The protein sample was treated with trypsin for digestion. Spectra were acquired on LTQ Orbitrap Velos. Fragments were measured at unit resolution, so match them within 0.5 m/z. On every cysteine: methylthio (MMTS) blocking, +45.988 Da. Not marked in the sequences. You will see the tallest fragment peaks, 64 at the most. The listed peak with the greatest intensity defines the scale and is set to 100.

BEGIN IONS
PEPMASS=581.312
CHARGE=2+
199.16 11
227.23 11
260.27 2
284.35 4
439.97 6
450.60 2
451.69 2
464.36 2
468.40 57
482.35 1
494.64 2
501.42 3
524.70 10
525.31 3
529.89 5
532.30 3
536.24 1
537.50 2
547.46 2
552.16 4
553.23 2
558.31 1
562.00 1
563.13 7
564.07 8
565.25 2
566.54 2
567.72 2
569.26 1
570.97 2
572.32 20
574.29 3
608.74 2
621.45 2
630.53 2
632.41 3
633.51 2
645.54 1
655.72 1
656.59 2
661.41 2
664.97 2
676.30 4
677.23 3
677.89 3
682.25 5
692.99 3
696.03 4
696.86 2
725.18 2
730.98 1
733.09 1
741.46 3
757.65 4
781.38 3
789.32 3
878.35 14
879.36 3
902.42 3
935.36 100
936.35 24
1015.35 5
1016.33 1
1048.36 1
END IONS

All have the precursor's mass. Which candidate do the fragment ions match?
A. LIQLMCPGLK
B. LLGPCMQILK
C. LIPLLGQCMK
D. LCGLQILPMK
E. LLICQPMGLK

Select B (LLGPCMQILK). Matching the b and y ions to the spectrum gives 9 for A, 17 for B, 7 for C, 4 for D and 8 for E.

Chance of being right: 99%
What each peak is: 935.36 is y8+, 468.40 is y8++, 936.35 is y8+ isotope, 572.32 is prec-H2O++, 878.35 is y7+, 199.16 is a2+, 227.23 is b2+, 524.70 is y9++, 1015.35 is b9+, 879.36 is y7+ isotope, 781.38 is y6+, 902.42 is b8+, 789.32 is b7+, 501.42 is y4+, 632.41 is y5+, 260.27 is y2+, 661.41 is b6+, 1016.33 is b9+ isotope